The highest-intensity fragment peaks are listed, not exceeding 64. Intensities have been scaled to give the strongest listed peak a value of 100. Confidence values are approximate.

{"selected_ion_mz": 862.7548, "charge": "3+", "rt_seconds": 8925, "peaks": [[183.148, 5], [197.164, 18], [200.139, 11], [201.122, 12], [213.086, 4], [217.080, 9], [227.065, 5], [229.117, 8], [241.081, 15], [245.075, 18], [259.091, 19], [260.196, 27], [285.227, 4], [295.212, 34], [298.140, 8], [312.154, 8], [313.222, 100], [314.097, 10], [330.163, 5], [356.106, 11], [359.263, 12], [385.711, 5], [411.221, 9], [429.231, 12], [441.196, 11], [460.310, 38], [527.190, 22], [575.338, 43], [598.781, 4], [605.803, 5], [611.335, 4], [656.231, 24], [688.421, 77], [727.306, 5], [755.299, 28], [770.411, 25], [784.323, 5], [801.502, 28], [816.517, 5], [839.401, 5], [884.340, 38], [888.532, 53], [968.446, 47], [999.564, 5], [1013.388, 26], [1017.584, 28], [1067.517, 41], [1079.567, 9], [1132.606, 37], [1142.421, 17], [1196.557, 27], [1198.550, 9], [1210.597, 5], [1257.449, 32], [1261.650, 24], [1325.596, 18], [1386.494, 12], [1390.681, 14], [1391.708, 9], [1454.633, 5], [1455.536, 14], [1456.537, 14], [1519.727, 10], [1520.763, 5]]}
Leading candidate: KAIPPGCGDEVEEEDESILDTVIK (0.99)
Mods: none | Molecular formula: C110H180N26O43S | Share of listed intensity explained: 69% | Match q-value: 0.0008 | Observed mass: 2585.243 Da
Explained peaks: b3 at 313.222; y6 at 688.421; y8 at 888.532; b10 at 968.446; y5 at 575.338; b11 at 1067.517; y4 at 460.310; y10 at 1132.606; b3-H2O at 295.212; y7 at 801.502; y9 at 1017.584; y2 at 260.196; b12 at 1196.557; y11 at 1261.650; PPGCGD internal at 527.190; EE internal at 259.091; b13 at 1325.596; DE internal at 245.075; EE-H2O internal at 241.081; y12 at 1390.681; SILD internal at 429.231; SI internal at 201.122; y3 at 359.263; b2 at 200.139; y13 at 1519.727; ES internal at 217.080; EV internal at 229.117; ESI-H2O internal at 312.154; b14 at 1454.633; ESI internal at 330.163; y9-H2O at 999.564; b9 at 839.401; DE-H2O internal at 227.065; a3 at 285.227; b12 2+ at 598.781

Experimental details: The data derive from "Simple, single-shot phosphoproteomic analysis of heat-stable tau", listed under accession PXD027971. Species listed for the study: Macaca mulatta and Rattus norvegicus. Sample details: material: dorsolateral prefrontal cortex; time: 7 years of age; age group: young; extract: heat-stable fraction, total lysate (unenriched). Peptides were produced with trypsin as the protease. Recorded on Q Exactive.